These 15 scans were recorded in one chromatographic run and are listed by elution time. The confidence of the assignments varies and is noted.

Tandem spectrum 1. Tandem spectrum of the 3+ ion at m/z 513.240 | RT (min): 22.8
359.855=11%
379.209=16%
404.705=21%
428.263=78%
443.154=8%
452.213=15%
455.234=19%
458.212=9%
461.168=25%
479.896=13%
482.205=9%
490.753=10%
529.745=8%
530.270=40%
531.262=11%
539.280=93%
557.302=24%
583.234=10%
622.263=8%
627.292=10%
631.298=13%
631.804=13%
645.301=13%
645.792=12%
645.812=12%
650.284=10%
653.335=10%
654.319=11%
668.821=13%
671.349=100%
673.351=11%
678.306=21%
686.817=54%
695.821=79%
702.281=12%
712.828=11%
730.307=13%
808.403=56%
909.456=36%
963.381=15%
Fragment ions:
y7++ 404.705
y4 428.263
b4-H2O 443.154
y8++ 455.234
b4 461.168
b9-H2O++ 482.205
y9++ 490.753
y10-H2O++ 530.270
y10++ 539.280
y5 557.302
y12++ 631.298
y12++ iso1 631.804
y6-H2O 653.335
y6-NH3 654.319
y6 671.349
y13-H2O++ 686.817
y13++ 695.821
b7 730.307
y7 808.403
y8 909.456
b9-H2O 963.381
Shortlist:
  FES[-18.0106]DPATHNEPGVR	45%
  FESD[-18.0106]PATHNEPGVR	40%
  anything else	15%
Positional isomers that this scan does not fully resolve.
Species: Homo sapiens
Observed mass: 1536.698 Da

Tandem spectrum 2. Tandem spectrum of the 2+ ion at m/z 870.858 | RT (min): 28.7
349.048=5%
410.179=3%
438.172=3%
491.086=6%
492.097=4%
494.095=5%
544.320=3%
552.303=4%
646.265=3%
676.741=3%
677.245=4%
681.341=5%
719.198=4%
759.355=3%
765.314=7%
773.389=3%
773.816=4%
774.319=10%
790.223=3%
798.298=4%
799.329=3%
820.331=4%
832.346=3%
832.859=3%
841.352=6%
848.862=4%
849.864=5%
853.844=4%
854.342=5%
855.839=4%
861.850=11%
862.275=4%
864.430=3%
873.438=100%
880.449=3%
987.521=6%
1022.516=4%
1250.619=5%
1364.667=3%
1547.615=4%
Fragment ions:
a3 349.048
b4 491.086
y4 552.303
b12++ 676.741
b12++ iso1 677.245
y5 681.341
b6 719.198
y13-NH3++ 765.314
y13++ 773.816
b7 790.223
precursor-H2O++ 861.850
y7 880.449
y9 1022.516
y11 1250.619
y12 1364.667
Shortlist:
  GHENVEAAQAEYIEK, carrying an iron(III) ion in place of three protons (+52.911 Da) at an undetermined site	90%
Species: Homo sapiens
Observed mass: 1739.701 Da

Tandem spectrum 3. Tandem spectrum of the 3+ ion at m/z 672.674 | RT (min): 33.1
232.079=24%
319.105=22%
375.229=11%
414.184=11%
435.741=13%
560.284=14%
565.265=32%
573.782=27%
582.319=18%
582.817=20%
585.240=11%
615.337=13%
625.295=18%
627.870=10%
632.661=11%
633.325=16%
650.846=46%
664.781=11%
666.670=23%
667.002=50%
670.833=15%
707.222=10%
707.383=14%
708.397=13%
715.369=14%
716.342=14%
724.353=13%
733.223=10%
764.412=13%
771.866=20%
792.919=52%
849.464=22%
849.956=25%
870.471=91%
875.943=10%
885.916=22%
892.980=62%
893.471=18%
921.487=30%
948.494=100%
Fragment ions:
b2 232.079
b3 319.105
y3 375.229
b4-H2O 414.184
y9++ 435.741
b10-NH3++ 565.265
b10++ 573.782
y11++ 582.319
y11++ iso1 582.817
b6-H2O 585.240
y12++ 650.846
precursor-H2O+++ 666.670
precursor-NH3+++ 667.002
y13++ 707.383
b7 716.342
y14++ 764.412
b15++ 771.866
y15++ 792.919
y16++ 849.464
y9 870.471
b17++ 885.916
y17++ 892.980
y18++ 921.487
Shortlist:
  C[+71.0371]GSLGNIHHK[+27.9949]PGGGQVEVK	90%
Molecular formula: C85H138N28O27S
Species: Homo sapiens
Observed mass: 2015.000 Da

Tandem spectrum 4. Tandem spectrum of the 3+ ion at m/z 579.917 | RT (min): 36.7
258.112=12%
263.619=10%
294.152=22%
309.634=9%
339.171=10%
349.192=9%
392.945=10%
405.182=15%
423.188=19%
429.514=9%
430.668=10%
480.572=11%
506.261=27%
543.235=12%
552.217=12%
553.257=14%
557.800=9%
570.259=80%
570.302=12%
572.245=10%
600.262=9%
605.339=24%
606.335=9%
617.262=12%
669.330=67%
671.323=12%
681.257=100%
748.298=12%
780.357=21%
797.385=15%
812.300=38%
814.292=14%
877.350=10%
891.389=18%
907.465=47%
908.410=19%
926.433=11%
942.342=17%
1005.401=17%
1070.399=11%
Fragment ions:
y2 294.152
y3-H2O 405.182
y3 423.188
y4-CH4SO 506.261
b4 552.217
y4 570.259
y5 669.330
b5 681.257
y6-NH3 780.357
y6 797.385
b6 812.300
y7-H2O 908.410
y7 926.433
Shortlist:
  KM[+31.9898]EMEMEQVFEM[+15.9949]K	50%
  KMEM[+31.9898]EMEQVFEM[+15.9949]K	35%
Positional isomers that this scan does not fully resolve.
Species: Homo sapiens
Observed mass: 1736.729 Da

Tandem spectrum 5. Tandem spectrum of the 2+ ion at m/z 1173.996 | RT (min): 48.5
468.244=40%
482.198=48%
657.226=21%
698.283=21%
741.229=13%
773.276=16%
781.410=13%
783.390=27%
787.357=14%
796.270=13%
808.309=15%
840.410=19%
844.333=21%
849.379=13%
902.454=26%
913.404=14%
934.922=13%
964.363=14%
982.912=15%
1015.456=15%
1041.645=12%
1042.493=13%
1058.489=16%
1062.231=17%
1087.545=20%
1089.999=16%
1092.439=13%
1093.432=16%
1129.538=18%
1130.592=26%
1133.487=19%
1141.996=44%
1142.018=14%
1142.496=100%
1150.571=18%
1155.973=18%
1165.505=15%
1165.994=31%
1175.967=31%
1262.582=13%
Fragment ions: no ion series assigned
Shortlist: unassigned
Observed mass: 2345.977 Da

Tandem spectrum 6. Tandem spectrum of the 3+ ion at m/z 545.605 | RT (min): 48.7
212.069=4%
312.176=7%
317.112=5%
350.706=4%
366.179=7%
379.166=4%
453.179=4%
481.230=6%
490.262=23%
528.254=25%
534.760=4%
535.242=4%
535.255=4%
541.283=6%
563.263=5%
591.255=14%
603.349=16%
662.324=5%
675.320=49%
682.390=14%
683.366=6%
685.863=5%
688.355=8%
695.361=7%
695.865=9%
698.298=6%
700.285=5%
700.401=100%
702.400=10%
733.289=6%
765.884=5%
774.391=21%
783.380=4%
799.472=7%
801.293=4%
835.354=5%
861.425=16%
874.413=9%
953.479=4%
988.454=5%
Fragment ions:
y6++ 350.706
int. VEH 366.179
y4 490.262
y5 603.349
y6-H2O 682.390
y6-NH3 683.366
y12++ 695.361
y12++ iso1 695.865
y6 700.401
y7 799.472
Shortlist:
  NMQN[-17.0265]VEHVPLSLDR	20%
  NMQ[-17.0265]NVEHVPLSLDR	15%
  anything else	65%
Positional isomers that this scan does not fully resolve.
Observed mass: 1633.793 Da

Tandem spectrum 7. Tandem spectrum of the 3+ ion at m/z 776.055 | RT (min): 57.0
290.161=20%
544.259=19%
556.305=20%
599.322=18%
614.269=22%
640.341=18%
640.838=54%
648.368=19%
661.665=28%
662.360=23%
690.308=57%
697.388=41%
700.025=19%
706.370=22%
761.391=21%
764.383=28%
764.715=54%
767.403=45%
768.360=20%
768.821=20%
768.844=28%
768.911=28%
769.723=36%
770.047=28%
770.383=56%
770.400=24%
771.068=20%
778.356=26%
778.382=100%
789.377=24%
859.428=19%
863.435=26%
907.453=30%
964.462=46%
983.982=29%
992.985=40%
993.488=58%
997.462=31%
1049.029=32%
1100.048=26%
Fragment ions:
y12++ 640.838
y6 690.308
y15-H2O++ 767.403
precursor-H2O+++ 770.047
precursor-NH3+++ 770.383
y7 789.377
y16++ 863.435
y20++ 1049.029
Shortlist:
  QTIGNSC[+71.0371]GTIGLIHAVANN[+0.9840]QDK	45%
  QTIGNSC[+71.0371]GTIGLIHAVAN[+0.9840]NQDK	35%
  QTIGNSC[+71.0371]GTIGLIHAVANNQ[+0.9840]DK	10%
  anything else	10%
Positional isomers that this scan does not fully resolve.
Species: Homo sapiens
Observed mass: 2325.143 Da

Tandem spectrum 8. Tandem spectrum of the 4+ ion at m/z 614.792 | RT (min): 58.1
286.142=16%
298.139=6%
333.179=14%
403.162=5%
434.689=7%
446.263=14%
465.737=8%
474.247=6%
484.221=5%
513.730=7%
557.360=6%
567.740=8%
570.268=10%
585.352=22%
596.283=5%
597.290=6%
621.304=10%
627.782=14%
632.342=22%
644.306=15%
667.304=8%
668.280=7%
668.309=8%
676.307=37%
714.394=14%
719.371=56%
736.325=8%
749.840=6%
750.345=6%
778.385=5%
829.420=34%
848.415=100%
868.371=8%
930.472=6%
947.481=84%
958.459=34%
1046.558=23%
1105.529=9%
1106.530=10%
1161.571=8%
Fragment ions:
int. PAE 298.139
y7++ 434.689
y9++ 513.730
a5 557.360
y10++ 570.268
b5 585.352
int. PDLSAH 621.304
y11++ 627.782
y12-CH4SO++ 644.306
y12-H2O++ 667.304
y12++ 676.307
b6 714.394
y13++ 749.840
y13++ iso1 750.345
b7 829.420
y7 868.371
a8 930.472
b8 958.459
b9 1105.529
b9 iso1 1106.530
Shortlist:
  LRFPAEDEFPDLSAHN[+0.9840]NHM[+15.9949]AK	45%
  LRFPAEDEFPDLSAHNN[+0.9840]HM[+15.9949]AK	40%
  anything else	15%
Positional isomers that this scan does not fully resolve.
Species: Homo sapiens
Observed mass: 2455.139 Da

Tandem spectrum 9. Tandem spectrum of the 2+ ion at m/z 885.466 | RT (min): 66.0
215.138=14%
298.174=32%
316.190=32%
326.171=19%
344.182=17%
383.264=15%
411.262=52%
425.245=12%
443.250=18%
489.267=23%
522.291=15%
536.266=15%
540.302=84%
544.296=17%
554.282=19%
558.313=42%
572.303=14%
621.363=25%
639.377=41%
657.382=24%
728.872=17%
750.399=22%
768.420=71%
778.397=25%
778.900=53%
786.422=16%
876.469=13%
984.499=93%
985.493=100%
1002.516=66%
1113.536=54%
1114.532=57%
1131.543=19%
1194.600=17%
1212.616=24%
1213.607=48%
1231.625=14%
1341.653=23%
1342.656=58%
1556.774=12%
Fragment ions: no ion series assigned
Shortlist: unidentified
Observed mass: 1768.917 Da

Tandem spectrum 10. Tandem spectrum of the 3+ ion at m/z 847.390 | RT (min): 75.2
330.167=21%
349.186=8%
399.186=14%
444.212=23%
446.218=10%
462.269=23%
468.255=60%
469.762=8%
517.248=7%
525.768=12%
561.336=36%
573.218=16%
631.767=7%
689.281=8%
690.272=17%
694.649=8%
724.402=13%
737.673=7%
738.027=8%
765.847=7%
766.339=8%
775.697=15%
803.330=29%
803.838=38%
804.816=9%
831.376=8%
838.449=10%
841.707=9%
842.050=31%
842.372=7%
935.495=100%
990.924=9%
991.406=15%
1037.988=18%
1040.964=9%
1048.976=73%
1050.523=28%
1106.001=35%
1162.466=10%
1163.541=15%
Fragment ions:
b3 330.167
y3 349.186
b4 444.212
y4 462.269
y8++ 468.255
y9-NH3++ 517.248
y9++ 525.768
y5 561.336
y6 724.402
y20+++ 737.673
y7 838.449
precursor-NH3+++ 841.707
y8 935.495
y19++ 1048.976
y9 1050.523
y20++ 1106.001
Shortlist:
  TDLNPDNLQGGDDLDPNYVLSSR, carrying a sodium ion in place of a proton (+21.982 Da) at an undetermined site	40%
  anything else	60%
Observed mass: 2539.148 Da

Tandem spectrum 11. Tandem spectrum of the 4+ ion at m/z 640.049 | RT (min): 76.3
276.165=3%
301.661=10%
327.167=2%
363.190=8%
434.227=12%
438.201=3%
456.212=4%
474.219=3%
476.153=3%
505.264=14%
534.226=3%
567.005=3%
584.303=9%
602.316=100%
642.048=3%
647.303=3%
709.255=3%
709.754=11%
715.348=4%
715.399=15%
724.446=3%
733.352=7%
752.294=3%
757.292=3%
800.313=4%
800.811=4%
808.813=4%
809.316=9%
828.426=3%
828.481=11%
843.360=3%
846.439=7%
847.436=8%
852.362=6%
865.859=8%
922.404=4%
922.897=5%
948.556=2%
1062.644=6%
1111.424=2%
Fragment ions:
y6++ 301.661
int. PAAS 327.167
y3 363.190
y4 434.227
int. PAASE 456.212
y5 505.264
y6-H2O 584.303
y6 602.316
int. PYEGSI 647.303
b7-H2O 715.348
y7 715.399
b7 733.352
b14++ 808.813
b8-H2O 828.426
y8 828.481
b8 846.439
b8 iso1 847.436
Shortlist:
  AKPYEGSILEADC[+71.0371]DILIPAASEK plus an iron(III) ion in place of three protons (+52.911 Da), site not determined	40%
  anything else	60%
Observed mass: 2556.167 Da

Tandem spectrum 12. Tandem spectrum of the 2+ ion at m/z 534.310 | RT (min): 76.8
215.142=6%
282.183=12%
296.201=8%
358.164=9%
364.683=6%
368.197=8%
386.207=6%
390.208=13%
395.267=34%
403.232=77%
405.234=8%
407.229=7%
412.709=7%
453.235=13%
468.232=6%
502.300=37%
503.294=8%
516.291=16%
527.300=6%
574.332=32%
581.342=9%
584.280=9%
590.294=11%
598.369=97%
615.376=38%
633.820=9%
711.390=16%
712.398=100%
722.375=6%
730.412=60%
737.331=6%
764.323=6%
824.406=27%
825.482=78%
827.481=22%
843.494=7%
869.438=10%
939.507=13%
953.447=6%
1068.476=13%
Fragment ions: no ion series assigned
Shortlist: none found
Observed mass: 1066.605 Da

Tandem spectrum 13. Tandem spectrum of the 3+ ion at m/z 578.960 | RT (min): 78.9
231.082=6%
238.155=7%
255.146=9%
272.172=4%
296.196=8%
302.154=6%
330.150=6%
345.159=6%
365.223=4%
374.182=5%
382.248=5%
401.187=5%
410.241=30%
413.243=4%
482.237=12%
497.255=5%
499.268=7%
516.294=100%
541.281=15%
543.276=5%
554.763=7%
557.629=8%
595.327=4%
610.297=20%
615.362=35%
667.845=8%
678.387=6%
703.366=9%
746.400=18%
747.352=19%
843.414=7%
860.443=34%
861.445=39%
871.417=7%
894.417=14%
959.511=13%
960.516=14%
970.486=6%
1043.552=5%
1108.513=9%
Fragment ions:
b2 231.082
a3 302.154
b3 330.150
y6++ 374.182
b4 401.187
int. ALID 413.243
y4 482.237
y8++ 497.255
y9++ 554.763
y5 610.297
y11++ 667.845
y12++ 703.366
y6 747.352
y7 894.417
y9 1108.513
Shortlist:
  [+27.9949]-AMVALIDVFHQYSGR	85%
  anything else	15%
Molecular formula: C78H119N21O22S
Species: Homo sapiens
Observed mass: 1733.858 Da

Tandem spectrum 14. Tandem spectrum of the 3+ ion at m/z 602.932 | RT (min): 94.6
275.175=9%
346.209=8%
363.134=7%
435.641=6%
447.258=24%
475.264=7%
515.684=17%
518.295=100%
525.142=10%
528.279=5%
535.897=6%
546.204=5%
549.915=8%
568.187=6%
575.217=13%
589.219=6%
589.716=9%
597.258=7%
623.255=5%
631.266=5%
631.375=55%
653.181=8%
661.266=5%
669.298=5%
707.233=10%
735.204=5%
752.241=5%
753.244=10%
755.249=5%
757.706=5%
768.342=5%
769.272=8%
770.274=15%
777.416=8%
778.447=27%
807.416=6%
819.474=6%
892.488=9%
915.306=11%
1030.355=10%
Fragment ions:
y3 275.175
y4 346.209
y5 447.258
y6 518.295
y10++ 528.279
precursor-NH3+++ 597.258
y7 631.375
b5 653.181
b6 752.241
y8 778.447
y9 892.488
b7 915.306
Shortlist:
  DINQEVYNFLATAGAK, carrying an iron(III) ion in place of three protons (+52.911 Da) at an undetermined site	90%
Species: Homo sapiens
Observed mass: 1805.774 Da

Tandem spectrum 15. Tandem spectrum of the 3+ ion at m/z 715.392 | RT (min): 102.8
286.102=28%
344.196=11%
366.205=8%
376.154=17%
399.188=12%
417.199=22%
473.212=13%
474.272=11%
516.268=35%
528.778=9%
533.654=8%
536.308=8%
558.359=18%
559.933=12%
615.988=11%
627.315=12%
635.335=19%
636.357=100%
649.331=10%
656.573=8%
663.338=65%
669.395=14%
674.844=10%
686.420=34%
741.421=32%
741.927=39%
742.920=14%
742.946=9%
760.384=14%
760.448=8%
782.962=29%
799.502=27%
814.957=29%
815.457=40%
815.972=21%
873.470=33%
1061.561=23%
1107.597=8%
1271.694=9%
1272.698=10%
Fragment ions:
b3-H2O 286.102
int. VFP 344.196
int. IDM[+15.9949] 376.154
b4-H2O 399.188
b4 417.199
b5 516.268
int. PLPID 536.308
y6 558.359
a6 635.335
y12++ 636.357
b6 663.338
y7-NH3 669.395
y7 686.420
y14++ 741.421
y14++ iso1 741.927
b7 760.384
y15-CH4SO++ 782.962
y8 799.502
y15++ 814.957
y15++ iso1 815.457
b8 873.470
y10 1061.561
y12 1271.694
y12 iso1 1272.698
Shortlist:
  N[+0.9840]STIVFPLPIDM[+15.9949]LQGIIGAK	85%
  anything else	15%
Molecular formula: C98H162N22O29S
Species: Homo sapiens
Observed mass: 2143.154 Da

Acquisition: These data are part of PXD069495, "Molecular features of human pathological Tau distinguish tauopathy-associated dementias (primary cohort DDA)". Sampled organism(s): Homo sapiens. Conditions of this sample: material: cerebral cortex; clinical group: chronic traumatic encephalopathy; extract: sarkosyl-insoluble fraction. Cleavage enzyme: trypsin. The instrument in this experiment was timsTOF Pro.